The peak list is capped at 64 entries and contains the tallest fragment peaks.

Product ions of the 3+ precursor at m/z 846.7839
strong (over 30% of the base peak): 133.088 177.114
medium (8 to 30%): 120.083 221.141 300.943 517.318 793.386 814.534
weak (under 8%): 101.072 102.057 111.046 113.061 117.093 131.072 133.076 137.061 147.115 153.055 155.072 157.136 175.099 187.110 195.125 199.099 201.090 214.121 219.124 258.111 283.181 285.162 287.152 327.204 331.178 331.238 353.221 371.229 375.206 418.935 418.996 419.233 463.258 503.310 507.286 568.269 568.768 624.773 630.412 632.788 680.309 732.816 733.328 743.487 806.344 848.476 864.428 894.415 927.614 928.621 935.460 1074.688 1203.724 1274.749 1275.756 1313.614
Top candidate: SDLPHTQNNQEAEFLALIWALK
Assignment confidence: strong
Alternatives: none
Modified residues: none
Formula: C115H176N30O35
Explained intensity: 24%
Precursor neutral mass: 2537.330 Da
Residues the ladder does not order: S1-Q10, A20-L21
Peak annotations:
| m/z | ion |
|---|---|
| 101.072 | imm(Q) |
| 102.057 | imm(E) |
| 120.083 | imm(F) |
| 147.115 | y1 |
| 331.238 | y3 |
| 517.318 | y4 |
| 568.269 | b10(2+) |
| 568.768 | b10(2+)+i |
| 630.412 | y5 |
| 632.788 | b11(2+) |
| 732.816 | b13(2+) |
| 743.487 | y6 |
| 806.344 | b14(2+) |
| 814.534 | y7 |
| 927.614 | y8 |
| 928.621 | y8+i |
| 1074.688 | y9 |
| 1203.724 | y10 |
| 1274.749 | y11 |
| 1275.756 | y11+i |

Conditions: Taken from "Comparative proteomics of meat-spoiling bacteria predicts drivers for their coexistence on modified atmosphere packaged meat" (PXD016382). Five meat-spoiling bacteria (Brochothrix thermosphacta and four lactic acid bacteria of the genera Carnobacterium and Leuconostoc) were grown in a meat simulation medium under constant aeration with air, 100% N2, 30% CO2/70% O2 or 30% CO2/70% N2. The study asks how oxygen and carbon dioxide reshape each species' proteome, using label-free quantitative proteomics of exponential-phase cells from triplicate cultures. The digestion used trypsin. Note that the data were acquired on Q Exactive HF-X with HCD fragmentation.